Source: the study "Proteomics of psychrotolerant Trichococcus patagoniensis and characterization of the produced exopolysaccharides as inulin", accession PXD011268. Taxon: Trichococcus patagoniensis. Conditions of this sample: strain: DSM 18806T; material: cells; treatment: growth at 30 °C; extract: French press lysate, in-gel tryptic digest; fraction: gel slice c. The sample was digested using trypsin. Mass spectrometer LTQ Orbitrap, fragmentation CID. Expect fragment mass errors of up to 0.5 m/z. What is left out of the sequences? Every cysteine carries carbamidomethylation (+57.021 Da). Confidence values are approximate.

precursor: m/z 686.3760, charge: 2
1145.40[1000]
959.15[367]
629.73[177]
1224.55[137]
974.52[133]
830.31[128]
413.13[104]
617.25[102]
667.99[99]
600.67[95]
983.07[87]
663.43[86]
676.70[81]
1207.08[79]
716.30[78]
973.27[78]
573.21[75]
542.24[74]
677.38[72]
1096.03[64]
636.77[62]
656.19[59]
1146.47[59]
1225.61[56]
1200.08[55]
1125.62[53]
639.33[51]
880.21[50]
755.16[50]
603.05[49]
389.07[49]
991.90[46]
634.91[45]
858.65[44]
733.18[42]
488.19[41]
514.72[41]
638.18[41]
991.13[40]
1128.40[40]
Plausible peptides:
1) ILGEENVEVLEK: 99%
PTMs: none
Molecular formula: C60H102N14O22
Monoisotopic mass: 1370.7293 Da
Precursor mass error: +5.9 ppm
Bond coverage: 8 of 11
Source protein: 33 kDa chaperonin (hslO, A0A2T5IPB4)
Residues: 220-231
Residues whose order the peaks leave open: G3-E4, L10-K12
Peaks accounted for:
389.07 → y3
488.19 → y4
617.25 → y5
716.30 → y6
830.31 → y7
959.15 → y8
1145.40 → y10
573.21 → y10++
629.73 → y11++
413.13 → b4
542.24 → b5
656.19 → b6
755.16 → b7
1128.40 → y10-NH3
638.18 → b6-H2O
639.33 → b6-NH3
677.38 → precursor-H2O++
1146.47 → y10 13C